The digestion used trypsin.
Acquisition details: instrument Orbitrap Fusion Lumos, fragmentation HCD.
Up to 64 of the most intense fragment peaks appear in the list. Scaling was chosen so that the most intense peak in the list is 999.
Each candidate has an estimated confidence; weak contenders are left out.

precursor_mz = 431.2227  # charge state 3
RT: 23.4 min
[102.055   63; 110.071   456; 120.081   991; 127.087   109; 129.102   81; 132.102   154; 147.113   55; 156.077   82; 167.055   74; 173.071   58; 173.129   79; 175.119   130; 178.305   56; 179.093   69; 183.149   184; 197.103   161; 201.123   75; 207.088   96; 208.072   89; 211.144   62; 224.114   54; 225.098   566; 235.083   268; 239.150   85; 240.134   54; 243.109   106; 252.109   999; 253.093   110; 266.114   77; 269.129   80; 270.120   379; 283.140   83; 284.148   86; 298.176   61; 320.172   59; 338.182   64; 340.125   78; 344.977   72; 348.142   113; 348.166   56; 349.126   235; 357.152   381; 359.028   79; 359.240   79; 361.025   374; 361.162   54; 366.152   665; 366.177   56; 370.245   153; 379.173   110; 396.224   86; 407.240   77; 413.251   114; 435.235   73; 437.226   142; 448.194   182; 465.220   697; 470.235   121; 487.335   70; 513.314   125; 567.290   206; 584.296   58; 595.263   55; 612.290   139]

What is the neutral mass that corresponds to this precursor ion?
In daltons, 1290.646, from (m/z − 1.00728) × 3.

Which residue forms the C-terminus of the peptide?
Asparagine, written N.

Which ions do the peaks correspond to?
270.120 [y2 +HN]; 357.152 [y3 +S]; 470.235 [y4 +I]; 567.290 [y5 +P]; 284.148 [y5++]; 252.109 [b2 +NH]; 366.152 [b3 +N]; 465.220 [b4 +V]; 612.290 [b5 +F]; 253.093 [y2-NH3]; 340.125 [y3-NH3]; 235.083 [b2-NH3]; 348.142 [b3-H2O]; 349.126 [b3-NH3]; 448.194 [b4-NH3]; 595.263 [b5-NH3]; 224.114 [a2]; 437.226 [a4]; 584.296 [a5]; 173.129 [int IS-CO]; 183.149 [int IP-CO]; 197.103 [int SH-CO]; 201.123 [int IS]; 207.088 [int SH-H2O]; 211.144 [int IP]; 225.098 [int SH]; 298.176 [int PIS]; 320.172 [int ISH-H2O]; 338.182 [int ISH]; 435.235 [int PISH]; 110.071 [imm H]; 120.081 [imm F]

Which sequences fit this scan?
NHNVFIPISHN - 0.99

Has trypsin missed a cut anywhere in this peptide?
It has none.

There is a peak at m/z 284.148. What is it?
The ion y5++ gives the peak at m/z 284.148; it corresponds to the last 5 residues (PISHN), charge 2+.

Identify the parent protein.
Cryptocyanin (O3P69_003801, A0AAW0UGX5), residues 653 to 663.